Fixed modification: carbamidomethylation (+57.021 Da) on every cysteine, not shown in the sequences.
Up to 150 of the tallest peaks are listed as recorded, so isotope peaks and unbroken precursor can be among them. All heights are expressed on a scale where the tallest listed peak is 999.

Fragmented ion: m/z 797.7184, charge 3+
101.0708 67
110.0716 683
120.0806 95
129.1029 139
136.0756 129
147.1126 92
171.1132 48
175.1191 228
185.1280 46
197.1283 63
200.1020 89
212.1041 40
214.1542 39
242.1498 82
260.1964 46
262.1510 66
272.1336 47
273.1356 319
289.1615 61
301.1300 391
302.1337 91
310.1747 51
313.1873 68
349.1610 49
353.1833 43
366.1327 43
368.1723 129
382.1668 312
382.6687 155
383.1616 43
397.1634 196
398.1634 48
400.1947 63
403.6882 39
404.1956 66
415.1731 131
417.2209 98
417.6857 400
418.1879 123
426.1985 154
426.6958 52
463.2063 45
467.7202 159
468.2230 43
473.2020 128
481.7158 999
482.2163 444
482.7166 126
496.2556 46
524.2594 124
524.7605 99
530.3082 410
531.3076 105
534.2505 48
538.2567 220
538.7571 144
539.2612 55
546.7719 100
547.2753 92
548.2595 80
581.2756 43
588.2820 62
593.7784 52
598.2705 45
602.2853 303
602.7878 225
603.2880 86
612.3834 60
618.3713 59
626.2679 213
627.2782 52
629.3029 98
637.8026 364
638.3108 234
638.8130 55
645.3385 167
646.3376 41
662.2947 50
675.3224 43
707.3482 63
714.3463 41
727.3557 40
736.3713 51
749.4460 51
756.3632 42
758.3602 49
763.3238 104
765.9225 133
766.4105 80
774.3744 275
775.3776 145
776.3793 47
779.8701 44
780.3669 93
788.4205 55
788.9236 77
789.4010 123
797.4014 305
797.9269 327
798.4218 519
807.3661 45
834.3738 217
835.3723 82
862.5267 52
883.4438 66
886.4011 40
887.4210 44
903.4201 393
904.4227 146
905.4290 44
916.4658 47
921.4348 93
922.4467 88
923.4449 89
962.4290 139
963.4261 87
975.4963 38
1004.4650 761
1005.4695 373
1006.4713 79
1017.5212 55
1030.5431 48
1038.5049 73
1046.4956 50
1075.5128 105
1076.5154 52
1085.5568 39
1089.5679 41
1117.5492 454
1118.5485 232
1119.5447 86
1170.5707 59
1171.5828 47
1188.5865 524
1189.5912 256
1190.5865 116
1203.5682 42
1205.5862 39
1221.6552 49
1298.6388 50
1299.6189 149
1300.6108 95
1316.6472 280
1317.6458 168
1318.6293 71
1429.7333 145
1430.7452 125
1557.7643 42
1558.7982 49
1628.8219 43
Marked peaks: 175.1191 y1+, 289.1615 y2+, 417.2209 y3+, 530.3082 y4+, 645.3385 y5+, 774.3744 y6+, 903.4201 y7+, 1004.4650 y8+, 1117.5492 y9+, 1188.5865 y10+, 1316.6472 y11+, 1429.7333 y12+, 1628.8219 y14+, 883.4438 y15++, 301.1300 b2+, 415.1731 b3+, 626.2679 b5+, 763.3238 b6+, 382.1668 b6++, 834.3738 b7+, 417.6857 b7++, 962.4290 b8+, 481.7158 b8++, 1075.5128 b9+, 538.2567 b9++, 1203.5682 b10+, 602.2853 b10++, 637.8026 b11++, 272.1336 y2-NH3+, 400.1947 y3-NH3+, 756.3632 y6-H2O+, 886.4011 y7-NH3+, 1170.5707 y10-H2O+, 1298.6388 y11-H2O+, 1299.6189 y11-NH3+, 397.1634 b3-H2O+, 473.2020 b8-NH3++, 593.7784 b10-NH3++, 273.1356 a2+, 598.2705 a5+, 185.1280 AL internal, 200.1020 AQ internal, 212.1041 NP internal, 214.1542 QI-CO internal, 242.1498 QI internal, 313.1873 AQI internal, 349.1610 PNH internal, 463.2063 NPNH internal, 548.2595 PNHAQ internal, 101.0708 imm Q, 110.0716 imm H, 136.0756 imm Y, 302.1337 b2+ isotope, 382.6687 b6++ isotope, 398.1634 b3-H2O+ isotope, 418.1879 b7++ isotope, 482.2163 b8++ isotope, 482.7166 b8++ 2nd isotope, 531.3076 y4+ isotope, 538.7571 b9++ isotope, 539.2612 b9++ 2nd isotope, 602.7878 b10++ isotope, 603.2880 b10++ 2nd isotope, 646.3376 y5+ isotope, 775.3776 y6+ isotope, 776.3793 y6+ 2nd isotope, 835.3723 b7+ isotope, 904.4227 y7+ isotope, 905.4290 y7+ 2nd isotope, 963.4261 b8+ isotope, 1005.4695 y8+ isotope, 1006.4713 y8+ 2nd isotope, 1076.5154 b9+ isotope, 1118.5485 y9+ isotope, 1119.5447 y9+ 2nd isotope, 1171.5828 y10-H2O+ isotope, 1189.5912 y10+ isotope, 1190.5865 y10+ 2nd isotope, 1317.6458 y11+ isotope, 1430.7452 y12+ isotope
Best candidate: HYNPNHAQIQALTEEDIQNR
Posterior probability: 99%
Formula: C101H155N33O35
Bond coverage: 17 of 19
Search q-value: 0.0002
Precursor neutral mass: 2390.133 Da
Order not shown by the fragments: H1-Y2, P4-N5

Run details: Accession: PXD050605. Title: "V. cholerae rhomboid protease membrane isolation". Organism(s): Vibrio cholerae O1 biovar El Tor str. N16961. The sample: strain: N16961; material: membrane fraction; fraction: gel band 10. Peptides were generated by digestion with trypsin. The mass spectrometer used for acquisition was Orbitrap Fusion Lumos.